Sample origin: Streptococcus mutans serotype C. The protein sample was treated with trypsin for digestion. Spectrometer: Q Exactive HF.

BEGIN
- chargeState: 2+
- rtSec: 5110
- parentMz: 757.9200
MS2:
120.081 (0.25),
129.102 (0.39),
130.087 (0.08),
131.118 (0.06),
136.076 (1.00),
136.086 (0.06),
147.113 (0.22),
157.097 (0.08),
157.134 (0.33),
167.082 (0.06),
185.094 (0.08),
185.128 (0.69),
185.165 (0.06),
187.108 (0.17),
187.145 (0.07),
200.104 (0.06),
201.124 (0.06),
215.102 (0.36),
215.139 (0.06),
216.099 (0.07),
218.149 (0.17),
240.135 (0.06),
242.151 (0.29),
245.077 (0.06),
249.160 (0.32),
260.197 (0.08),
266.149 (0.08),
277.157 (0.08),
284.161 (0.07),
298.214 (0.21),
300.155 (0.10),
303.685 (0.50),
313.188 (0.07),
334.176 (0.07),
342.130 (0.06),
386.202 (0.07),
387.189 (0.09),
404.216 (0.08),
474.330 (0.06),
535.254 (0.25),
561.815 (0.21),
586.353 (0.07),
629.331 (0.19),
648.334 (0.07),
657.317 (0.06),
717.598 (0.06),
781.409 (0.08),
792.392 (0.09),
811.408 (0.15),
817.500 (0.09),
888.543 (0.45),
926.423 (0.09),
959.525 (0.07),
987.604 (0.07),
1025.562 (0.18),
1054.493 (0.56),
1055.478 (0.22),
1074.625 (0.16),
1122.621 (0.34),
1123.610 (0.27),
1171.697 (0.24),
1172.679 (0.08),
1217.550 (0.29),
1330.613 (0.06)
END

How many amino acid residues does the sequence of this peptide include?
Number of residues: 14.

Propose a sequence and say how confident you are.
VDEPSVAETITILK
Confidence: 99%

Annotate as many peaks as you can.
147.113 is y1+ +K, 260.197 is y2+ +L, 474.330 is y4+ +TI, 817.500 is y7+ +ETI, 888.543 is y8+ +A, 987.604 is y9+ +V, 1171.697 is y11+ +PS, 586.353 is y11++, 215.102 is b2+ +VD, 129.102 is y1-H2O+, 130.087 is y1-NH3+, 187.108 is a2+
Probable co-eluting peptide: LALYGADYLMQEK, 2+, precursor 757.88. Ions: 185.128 is b2+, 298.214 is b3+, 404.216 is y3+, 535.254 is y4+, 811.408 is y6+, 1054.493 is y9+, 1217.550 is y10+